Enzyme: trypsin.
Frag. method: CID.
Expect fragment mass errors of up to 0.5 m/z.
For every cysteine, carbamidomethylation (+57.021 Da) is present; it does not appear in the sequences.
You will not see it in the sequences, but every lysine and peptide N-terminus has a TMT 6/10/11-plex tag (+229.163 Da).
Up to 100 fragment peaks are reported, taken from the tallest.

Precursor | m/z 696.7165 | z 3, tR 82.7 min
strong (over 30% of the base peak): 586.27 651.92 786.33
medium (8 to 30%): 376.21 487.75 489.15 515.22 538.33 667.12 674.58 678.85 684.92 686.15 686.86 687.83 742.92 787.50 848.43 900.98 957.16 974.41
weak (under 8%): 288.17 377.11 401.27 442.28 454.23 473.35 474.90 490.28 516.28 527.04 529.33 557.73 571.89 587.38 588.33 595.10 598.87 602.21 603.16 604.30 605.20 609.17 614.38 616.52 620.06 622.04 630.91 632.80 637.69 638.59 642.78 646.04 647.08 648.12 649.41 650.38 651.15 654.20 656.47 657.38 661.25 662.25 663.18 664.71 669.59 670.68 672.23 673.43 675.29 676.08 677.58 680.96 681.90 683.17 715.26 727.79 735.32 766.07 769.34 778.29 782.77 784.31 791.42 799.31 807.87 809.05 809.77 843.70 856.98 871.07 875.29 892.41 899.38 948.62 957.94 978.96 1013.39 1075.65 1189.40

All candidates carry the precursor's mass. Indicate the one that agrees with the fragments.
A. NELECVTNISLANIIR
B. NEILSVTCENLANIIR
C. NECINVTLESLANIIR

Answer: A, NELECVTNISLANIIR.

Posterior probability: 99%
Peak assignments: b9(2+) (651.92), y7 (786.33), y5 or b3 (586.27), y4 (515.22), b14(2+) (900.98), y12(2+) (687.83), y12-NH3(2+) or y12-H2O(2+) (678.85), b11-H2O(2+) or y13-H2O(2+) (742.92), b6 (974.41), b7(2+) (538.33), b6(2+) (487.75), y2 (288.17), b5 (875.29), y10(2+) (557.73), b4 (715.26), y8 (899.38), y4 M+1 (516.28), y3 (401.27), b8 (1189.40)